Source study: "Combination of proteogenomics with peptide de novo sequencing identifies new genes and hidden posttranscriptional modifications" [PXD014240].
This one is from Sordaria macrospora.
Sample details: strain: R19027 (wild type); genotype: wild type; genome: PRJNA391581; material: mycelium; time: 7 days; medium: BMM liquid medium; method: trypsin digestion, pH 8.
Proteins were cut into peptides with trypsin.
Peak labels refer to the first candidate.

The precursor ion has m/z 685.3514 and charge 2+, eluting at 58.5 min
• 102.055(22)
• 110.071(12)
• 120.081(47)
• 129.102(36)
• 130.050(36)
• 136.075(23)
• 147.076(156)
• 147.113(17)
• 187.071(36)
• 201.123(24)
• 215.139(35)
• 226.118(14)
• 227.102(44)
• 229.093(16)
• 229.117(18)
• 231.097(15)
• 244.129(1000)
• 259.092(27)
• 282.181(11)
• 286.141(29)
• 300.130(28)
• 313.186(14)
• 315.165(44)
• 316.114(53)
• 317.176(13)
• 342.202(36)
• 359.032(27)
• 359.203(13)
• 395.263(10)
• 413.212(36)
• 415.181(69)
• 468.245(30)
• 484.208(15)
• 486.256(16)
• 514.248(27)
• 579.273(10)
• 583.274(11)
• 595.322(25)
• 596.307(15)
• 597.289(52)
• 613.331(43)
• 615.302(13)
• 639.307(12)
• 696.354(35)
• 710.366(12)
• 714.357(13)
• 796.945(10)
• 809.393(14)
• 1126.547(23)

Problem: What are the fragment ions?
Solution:
y_2	244.129
y_1	147.076
b_4	415.181
int GEE	316.114
y_2-17	227.102
y_3	315.165
int GE	187.071
y_1-17	130.050
a_2	129.102
int LNNA	413.212
b_7-18	696.354
b_3	286.141
int NNA	300.130
int EE	259.092
b_5	514.248
int SI	201.123
E immonium	102.055
int EV	229.117
int NN	229.093
a_5	486.256
int EE-28	231.097
y_2-18	226.118
b_7	714.357
y_6-17	639.307
b_6-18	583.274

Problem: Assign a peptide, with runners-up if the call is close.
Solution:
* VGEEVSILNNAPQ | 99%

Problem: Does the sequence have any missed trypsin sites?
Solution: None.

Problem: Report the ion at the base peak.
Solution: m/z: 244.129 | Ion: y_2 | Description: the last 2 residues (PQ), charge 1+